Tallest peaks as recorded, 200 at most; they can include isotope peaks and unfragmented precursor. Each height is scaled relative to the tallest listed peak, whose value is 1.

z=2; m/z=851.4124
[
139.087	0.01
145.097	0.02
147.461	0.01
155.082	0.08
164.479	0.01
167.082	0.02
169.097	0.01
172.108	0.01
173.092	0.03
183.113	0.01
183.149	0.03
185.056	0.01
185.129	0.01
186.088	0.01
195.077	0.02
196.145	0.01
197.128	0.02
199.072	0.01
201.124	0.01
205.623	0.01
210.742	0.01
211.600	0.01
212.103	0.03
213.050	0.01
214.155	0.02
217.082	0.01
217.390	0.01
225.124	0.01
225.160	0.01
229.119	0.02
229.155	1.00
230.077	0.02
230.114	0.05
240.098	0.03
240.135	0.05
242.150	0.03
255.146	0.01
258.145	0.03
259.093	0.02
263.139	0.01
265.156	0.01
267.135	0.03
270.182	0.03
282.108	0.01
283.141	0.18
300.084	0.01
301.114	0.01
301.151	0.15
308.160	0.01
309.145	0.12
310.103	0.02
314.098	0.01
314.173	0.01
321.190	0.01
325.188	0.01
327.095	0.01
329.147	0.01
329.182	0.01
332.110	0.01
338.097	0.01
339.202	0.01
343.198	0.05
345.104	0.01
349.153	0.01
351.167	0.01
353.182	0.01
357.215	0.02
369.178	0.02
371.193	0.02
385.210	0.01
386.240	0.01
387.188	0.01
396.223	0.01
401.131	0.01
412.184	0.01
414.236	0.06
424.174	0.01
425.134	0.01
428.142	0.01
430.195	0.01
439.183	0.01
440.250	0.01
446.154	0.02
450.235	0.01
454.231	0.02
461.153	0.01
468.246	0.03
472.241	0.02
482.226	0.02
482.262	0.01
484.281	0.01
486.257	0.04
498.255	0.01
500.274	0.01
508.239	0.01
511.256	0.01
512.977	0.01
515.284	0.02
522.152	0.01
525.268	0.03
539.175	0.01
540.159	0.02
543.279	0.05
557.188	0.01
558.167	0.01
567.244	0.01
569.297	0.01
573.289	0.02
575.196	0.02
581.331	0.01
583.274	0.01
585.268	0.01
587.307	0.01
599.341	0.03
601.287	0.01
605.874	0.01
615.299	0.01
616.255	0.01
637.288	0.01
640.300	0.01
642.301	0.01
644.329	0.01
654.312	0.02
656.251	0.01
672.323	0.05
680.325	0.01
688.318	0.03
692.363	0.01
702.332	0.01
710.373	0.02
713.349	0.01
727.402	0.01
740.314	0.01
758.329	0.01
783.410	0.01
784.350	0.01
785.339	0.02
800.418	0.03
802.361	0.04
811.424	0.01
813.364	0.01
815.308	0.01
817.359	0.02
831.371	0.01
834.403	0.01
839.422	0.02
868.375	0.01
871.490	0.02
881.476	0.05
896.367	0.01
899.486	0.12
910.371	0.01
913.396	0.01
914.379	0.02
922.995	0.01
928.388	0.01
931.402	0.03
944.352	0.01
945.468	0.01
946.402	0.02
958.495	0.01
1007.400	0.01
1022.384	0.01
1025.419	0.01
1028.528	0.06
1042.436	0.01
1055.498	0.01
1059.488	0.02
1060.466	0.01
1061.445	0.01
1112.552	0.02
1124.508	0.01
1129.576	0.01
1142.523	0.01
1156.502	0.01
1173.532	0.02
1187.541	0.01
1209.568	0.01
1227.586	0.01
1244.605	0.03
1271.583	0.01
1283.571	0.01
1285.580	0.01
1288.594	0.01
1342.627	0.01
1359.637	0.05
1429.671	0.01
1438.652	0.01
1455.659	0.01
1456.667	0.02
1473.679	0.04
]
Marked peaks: y2 +PL at 229.155, y3 +N at 343.198, y11 at 1288.594, b2 +AT at 173.092, b3 +Q at 301.151, b4 +L at 414.236, b5 +E at 543.279, b6 +E at 672.323, b7 +K at 800.418, b8 +V at 899.486, b9 +E at 1028.528, b10 +T at 1129.576, b11 +D at 1244.605, b12 +D at 1359.637, b12²⁺ at 680.325, b13 +N at 1473.679, y3-H2O at 325.188, y7-H2O at 785.339, y10-NH3 at 1142.523, b2-H2O at 155.082, b3-H2O at 283.141, b4-H2O at 396.223, b5-H2O at 525.268, b6-H2O at 654.312, b8-H2O at 881.476, b10-NH3 at 1112.552, b11-NH3 at 1227.586, b13-H2O at 1455.659, a2 at 145.097, a4 at 386.240, a5 at 515.284, a6 at 644.329, a8 at 871.490, internal TD-H2O at 199.072, internal VE-CO at 201.124, internal NP at 212.103, internal QL-CO at 214.155, internal TD at 217.082, internal VE at 229.119, internal DN at 230.077, internal TQ at 230.114, internal EK-H2O at 240.135, internal QL at 242.150, internal EK at 258.145, internal EE at 259.093, internal TDD-H2O at 314.098, internal TDD at 332.110, internal EKV-H2O at 339.202, internal DDN at 345.104, internal QLE-H2O at 353.182, internal EKV at 357.215, internal EEK-H2O at 369.178, internal QLE at 371.193, internal EEK at 387.188, internal TDDN at 446.154, internal ETDD at 461.153, internal TQLE at 472.241, internal EEKV at 486.257, internal LEEK at 500.274
Sequences that fit:
  ATQLEEKVETDDNPL 0.99
Modified residues: none
Chemical formula: C71H116N18O30
Mass error: -0.1 ppm
Bond coverage: 12 of 14
Taxon: Caenorhabditis elegans
Observed mass: 1700.810 Da

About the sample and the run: Organism of origin: Caenorhabditis elegans. The sample: strain: syp-4::ha(ie29); gfp::cosa-1(meIs8); genotype: HA-tagged SYP-4, GFP-tagged COSA-1; material: meiotic nuclei from germline; time: young adult (48 hours after L1); medium: peptone-enriched nematode growth medium with E. coli OP50; treatment: bait: anti-HA antibody (SYP-4::HA); extract: anti-HA immunoprecipitation, in-gel digestion. Digestion of the proteins employed chymotrypsin.